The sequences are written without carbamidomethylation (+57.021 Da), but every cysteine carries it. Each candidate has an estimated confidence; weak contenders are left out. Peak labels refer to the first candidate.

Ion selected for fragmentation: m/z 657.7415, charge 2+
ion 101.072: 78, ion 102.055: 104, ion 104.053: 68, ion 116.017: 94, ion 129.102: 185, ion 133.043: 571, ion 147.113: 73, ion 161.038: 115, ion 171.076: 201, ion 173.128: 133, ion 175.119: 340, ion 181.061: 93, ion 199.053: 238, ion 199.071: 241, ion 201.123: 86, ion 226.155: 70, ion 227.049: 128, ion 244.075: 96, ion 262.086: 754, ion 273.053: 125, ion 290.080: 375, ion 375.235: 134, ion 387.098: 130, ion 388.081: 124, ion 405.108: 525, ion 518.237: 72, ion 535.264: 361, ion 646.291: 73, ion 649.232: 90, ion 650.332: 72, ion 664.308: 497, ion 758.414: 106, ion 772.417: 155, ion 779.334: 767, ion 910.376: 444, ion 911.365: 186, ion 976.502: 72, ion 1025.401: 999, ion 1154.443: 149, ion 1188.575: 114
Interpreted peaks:
- 175.12: y1
- 375.24: y3
- 535.26: y4
- 664.31: y5
- 779.33: y6
- 910.38: y7
- 1025.40: y8
- 1154.44: y9
- 290.08: b2
- 405.11: b3
- 518.24: y4-NH3
- 646.29: y5-H2O
- 387.10: b3-H2O
- 133.04: a1
- 262.09: a2
- 649.23: prec-NH3++
- 173.13: SI-CO internal
- 201.12: SI internal
- 102.06: Imm-E
- 104.05: Imm-M
Candidate: CEDMDECSIR (0.99)
Molecular formula: C48H79N15O22S3; Calculated monoisotopic mass: 1313.4686 Da; Precursor error: -0.1 ppm; Share of listed intensity explained: 72%; Bond coverage: 8 of 9; From protein: Fibrillin-1 (FBN1, P35555); Measured neutral mass: 1313.468 Da

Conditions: Sample species: Homo sapiens. The sample: material: omental adipose tissue; method: label-free, Q Exactive. Method used for fragmentation: HCD.